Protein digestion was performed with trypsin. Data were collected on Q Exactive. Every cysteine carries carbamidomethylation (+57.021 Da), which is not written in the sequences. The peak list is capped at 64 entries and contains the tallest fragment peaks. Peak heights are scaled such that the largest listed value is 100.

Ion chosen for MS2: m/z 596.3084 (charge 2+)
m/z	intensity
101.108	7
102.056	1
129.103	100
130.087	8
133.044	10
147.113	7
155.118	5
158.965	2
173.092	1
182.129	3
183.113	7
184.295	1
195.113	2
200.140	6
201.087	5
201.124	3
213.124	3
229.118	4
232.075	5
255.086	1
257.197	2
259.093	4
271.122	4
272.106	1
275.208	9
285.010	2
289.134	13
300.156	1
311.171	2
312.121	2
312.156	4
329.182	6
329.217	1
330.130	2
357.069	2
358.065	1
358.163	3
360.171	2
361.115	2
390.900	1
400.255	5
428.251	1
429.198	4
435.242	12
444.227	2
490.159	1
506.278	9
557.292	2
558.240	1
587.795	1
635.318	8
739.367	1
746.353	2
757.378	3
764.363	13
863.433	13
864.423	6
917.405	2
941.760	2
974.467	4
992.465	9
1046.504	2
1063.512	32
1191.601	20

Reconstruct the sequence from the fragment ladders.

The precursor appears at m/z 596.3084 with charge 2+; its neutral mass is 1190.602 Da.

y series read C-terminus first; origin at water plus a proton (19.018):
y1 147.113: +128.095 = K
y2 275.208: +128.095 = K
y3 435.242: +160.034 = C(+57.02)
y4 506.278: +71.036 = A
y5 635.318: +129.040 = E
y6 764.363: +129.045 = E
y7 863.433: +99.070 = V
y8 992.465: +129.032 = E
y9 1063.512: +71.047 = A
Mass difference, last y ion to MH+: 128.10 = K

For the b series, read from the N-terminus and start from a proton (1.007):
b2 200.140: +199.133 = maybe A + K; order not shown
b3 329.182: +129.042 = E
b4 428.251: +99.069 = V
b5 557.292: +129.041 = E
b7 757.378: +200.086 = maybe A + E; order not shown
b8 917.405: +160.027 = C(+57.02)
From the final b ion to the full peptide (MH+, water subtracted): 256.19 = possibly K + K

KAEVEEACKK is the matched peptide, and its calculated mass is 1190.597 Da.

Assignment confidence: 0.99
Peak labels:
a1+	101.11
Imm-E	102.06
y1-H2O+	129.10
y1-NH3+	130.09
Imm-C(cam)	133.04
y1+	147.11
internal AE-CO	173.09
b2-H2O+	182.13
b2-NH3+	183.11
b2+	200.14
internal AE	201.09
internal EV-CO	201.12
internal EV	229.12
internal AC	232.08
y2-H2O+	257.20
internal EE	259.09
y2+	275.21
internal CK	289.13
internal AEV	300.16
b3-H2O+	311.17
internal EEA-H2O	312.12
b3-NH3+	312.16
b3+	329.18
internal EEA	330.13
internal EVE	358.16
internal ACK	360.17
internal EAC	361.12
a4+	400.26
b4+	428.25
internal AEVE	429.20
y3+	435.24
internal EEAC	490.16
y4+	506.28
b5+	557.29
precursor-NH3++	587.80
y5+	635.32
b7-H2O+	739.37
y6-H2O+	746.35
b7+	757.38
y6+	764.36
y7+	863.43
b8+	917.41
y8-H2O+	974.47
y8+	992.47
y9+	1063.51
precursor+	1191.60